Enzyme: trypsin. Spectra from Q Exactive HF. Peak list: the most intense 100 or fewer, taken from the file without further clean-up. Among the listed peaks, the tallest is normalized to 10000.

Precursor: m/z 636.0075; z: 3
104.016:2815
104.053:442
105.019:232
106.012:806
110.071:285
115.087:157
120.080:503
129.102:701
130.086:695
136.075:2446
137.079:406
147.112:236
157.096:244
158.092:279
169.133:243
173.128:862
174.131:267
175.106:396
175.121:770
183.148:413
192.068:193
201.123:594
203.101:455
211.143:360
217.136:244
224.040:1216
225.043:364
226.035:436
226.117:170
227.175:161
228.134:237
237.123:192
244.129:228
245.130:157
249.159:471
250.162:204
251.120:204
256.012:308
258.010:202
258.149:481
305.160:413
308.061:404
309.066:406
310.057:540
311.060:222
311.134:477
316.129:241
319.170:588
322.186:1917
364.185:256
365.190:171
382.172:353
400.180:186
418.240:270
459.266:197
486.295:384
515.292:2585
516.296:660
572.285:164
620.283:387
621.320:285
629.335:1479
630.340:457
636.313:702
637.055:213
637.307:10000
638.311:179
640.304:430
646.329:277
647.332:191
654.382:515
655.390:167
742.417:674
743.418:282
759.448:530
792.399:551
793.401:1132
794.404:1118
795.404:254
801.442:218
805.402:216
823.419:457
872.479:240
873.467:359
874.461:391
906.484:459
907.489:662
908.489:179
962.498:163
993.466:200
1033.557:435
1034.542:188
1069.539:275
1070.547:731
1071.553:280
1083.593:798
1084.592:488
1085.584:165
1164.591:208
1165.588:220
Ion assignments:
m/z 175.121: y1
m/z 319.170: y3
m/z 418.240: y4
m/z 515.292: y5
m/z 258.149: y5(2+)
m/z 629.335: y6
m/z 742.417: y7
m/z 873.467: y8
m/z 1083.593: y10
m/z 203.101: b2
m/z 823.419: b7
m/z 1033.557: b9
m/z 1164.591: b10
m/z 158.092: y1-17
m/z 654.382: y12-17(2+)
m/z 805.402: b7-18
m/z 175.106: a2
m/z 226.117: VSG-18 internal
m/z 244.129: VSG internal
m/z 104.053: imm M
m/z 136.075: imm Y
m/z 137.079: imm Y iso1
m/z 516.296: y5 iso1
m/z 630.340: y6 iso1
m/z 743.418: y7 iso1
m/z 1084.592: y10 iso1
m/z 1165.588: b10 iso1
Candidates, best first:
  TTYTDKLPLMINPVSGR, 99%
PTMs: none
Molecular formula: C84H140N22O26S
Error: -1.2 ppm
Share of listed intensity explained: 29%
Order taken from the database: Y3-L7, P8-L9, S15-G16